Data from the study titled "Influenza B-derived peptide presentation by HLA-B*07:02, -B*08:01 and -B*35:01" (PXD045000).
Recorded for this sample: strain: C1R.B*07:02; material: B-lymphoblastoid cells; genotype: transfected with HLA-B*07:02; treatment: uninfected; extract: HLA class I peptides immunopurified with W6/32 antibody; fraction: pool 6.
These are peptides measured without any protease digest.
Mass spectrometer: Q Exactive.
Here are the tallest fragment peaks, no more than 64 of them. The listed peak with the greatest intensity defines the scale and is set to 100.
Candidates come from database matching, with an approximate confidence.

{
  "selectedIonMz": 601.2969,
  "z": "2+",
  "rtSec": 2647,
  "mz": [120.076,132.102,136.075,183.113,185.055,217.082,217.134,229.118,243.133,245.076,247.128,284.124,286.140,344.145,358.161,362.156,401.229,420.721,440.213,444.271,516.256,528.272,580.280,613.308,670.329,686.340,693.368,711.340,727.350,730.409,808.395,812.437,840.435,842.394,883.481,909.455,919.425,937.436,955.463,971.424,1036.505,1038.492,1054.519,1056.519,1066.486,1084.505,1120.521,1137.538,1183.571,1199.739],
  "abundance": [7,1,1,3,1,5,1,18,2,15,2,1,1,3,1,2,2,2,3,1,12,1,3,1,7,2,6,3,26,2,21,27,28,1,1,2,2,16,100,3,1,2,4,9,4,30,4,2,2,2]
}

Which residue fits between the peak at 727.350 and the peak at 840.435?
Taking the difference yields 113.085, in agreement with leucine or isoleucine (L/I), residue mass 113.084.

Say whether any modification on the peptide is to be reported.
No, none to report.

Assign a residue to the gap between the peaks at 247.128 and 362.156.
Subtraction gives 115.028, which matches the residue mass of aspartate (D) (115.027).

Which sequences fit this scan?
  FPRDPGGLDEV (0.99)

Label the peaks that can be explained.
955.46 [b9], 1084.51 [b10], 840.44 [b8], 812.44 [a8], 727.35 [b7], 229.12 [y2-H2O], 245.08 [internal-DE], 516.26 [b4], 670.33 [b6], 217.08 [internal-DE-CO], 1054.52 [y10], 1066.49 [b10-H2O], 344.15 [y3-H2O], 440.21 [internal-PGGLD], 580.28 [internal-PRDPGG], 420.72 [b8++], 247.13 [y2], 401.23 [b3], 686.34 [y7], 362.16 [y3], 217.13 [a2], 613.31 [b5], 358.16 [internal-LDE], 286.14 [internal-GLD], 1036.51 [y10-H2O]

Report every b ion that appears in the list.
b3, b4, b5, b6, b7, b8, b9 and b10.